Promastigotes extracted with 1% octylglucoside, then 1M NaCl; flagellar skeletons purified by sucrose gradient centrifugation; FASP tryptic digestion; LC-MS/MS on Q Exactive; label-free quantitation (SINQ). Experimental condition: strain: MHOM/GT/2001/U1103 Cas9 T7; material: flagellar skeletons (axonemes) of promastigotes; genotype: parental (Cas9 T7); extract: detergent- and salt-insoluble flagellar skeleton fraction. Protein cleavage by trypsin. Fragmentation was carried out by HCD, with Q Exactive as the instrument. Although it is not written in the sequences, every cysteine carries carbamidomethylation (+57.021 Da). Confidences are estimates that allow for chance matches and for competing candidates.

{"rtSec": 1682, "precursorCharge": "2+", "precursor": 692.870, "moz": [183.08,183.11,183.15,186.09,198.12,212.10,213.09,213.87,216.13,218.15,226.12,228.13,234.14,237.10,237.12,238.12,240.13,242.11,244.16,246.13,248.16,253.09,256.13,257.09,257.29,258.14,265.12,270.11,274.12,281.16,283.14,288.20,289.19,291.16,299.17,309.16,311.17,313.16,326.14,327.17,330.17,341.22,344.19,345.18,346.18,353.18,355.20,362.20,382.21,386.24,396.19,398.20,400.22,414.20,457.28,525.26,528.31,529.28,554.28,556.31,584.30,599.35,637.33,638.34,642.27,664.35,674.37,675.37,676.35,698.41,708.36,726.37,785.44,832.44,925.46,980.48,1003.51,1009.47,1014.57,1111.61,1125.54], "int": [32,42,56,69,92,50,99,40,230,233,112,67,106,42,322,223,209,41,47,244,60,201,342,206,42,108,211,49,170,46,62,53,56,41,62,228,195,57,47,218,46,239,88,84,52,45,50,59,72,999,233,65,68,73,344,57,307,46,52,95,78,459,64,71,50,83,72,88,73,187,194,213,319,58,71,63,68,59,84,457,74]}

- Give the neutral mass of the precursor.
  (m/z − 1.00728) × 2 = 1383.725 Da.

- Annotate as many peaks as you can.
  218.15 is y2+ | 289.19 is y3+ | 386.24 is y4+ | 457.28 is y5+ | 528.31 is y6+ | 599.35 is y7+ | 698.41 is y8+ | 785.44 is y9+ | 1014.57 is y12+ | 1111.61 is y13+ | 556.31 is y13++ | 274.12 is b2+ | 246.13 is a2+ | 238.12 is internal-PGT-H2O | 240.13 is internal-AAP | 256.13 is internal-PGT | 258.14 is internal-ASV | 311.17 is internal-AAAP | 327.17 is internal-PGTA | 414.20 is internal-PGTAS

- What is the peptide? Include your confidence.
  LCPGTASVAAAPAAK 0.99

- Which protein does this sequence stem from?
  Uncharacterized protein (LMXM_09_0110, E9AML3), residues 352 to 366.

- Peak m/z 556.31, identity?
  m/z 556.31 is identified as y13++, representing the last 13 residues (PGTASVAAAPAAK), charge 2+.

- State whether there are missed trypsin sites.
  No.

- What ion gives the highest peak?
  The peak at m/z 386.24 comes from y4+, that is, the last 4 residues (PAAK), charge 1+.